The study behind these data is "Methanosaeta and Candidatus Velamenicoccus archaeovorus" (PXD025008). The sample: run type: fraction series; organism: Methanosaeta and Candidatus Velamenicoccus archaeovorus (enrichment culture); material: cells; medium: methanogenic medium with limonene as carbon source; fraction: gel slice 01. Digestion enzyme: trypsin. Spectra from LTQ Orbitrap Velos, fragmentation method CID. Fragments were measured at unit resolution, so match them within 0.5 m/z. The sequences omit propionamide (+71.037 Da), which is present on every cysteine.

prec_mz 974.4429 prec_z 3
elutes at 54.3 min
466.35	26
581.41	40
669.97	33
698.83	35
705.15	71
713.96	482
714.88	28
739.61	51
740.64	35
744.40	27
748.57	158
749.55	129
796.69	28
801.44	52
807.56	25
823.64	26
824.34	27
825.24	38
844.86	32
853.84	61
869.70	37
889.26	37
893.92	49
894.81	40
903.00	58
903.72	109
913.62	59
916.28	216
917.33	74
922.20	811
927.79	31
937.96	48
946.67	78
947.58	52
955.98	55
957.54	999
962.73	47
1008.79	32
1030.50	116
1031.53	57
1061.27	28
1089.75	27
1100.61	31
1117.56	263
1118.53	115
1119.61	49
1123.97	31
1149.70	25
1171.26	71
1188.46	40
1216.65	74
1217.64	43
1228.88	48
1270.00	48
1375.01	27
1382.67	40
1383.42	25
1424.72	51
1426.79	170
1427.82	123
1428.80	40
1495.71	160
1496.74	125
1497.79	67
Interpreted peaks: 466.35 [y3]; 581.41 [y4]; 744.40 [y5]; 801.44 [y6]; 1030.50 [y8]; 1117.56 [y9]; 1216.65 [y10]; 1426.79 [y12]; 713.96 [y12(2+)]; 1008.79 [y17(2+)]; 922.20 [y23(3+)]; 1424.72 [b12]; 1495.71 [b13]; 748.57 [b13(2+)]; 903.00 [b16(2+)]; 946.67 [b17(2+)]; 1061.27 [b19(2+)]; 1089.75 [b20(2+)]; 1171.26 [b21(2+)]; 1031.53 [y8 iso1]; 1118.53 [y9 iso1]; 1217.64 [y10 iso1]; 1427.82 [y12 iso1]; 1496.74 [b13 iso1]
Top hit: ASPQYEDDYKNIAPLVSNN(deam)GYDYQR
Match confidence: 95%
Runners-up: n/a
Molecular formula: C128H185N33O46
Calculated monoisotopic mass: 2920.3151 Da
Intensity explained: 52%
Cleavages seen: 11 of 24
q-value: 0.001
Neutral mass: 2920.307 Da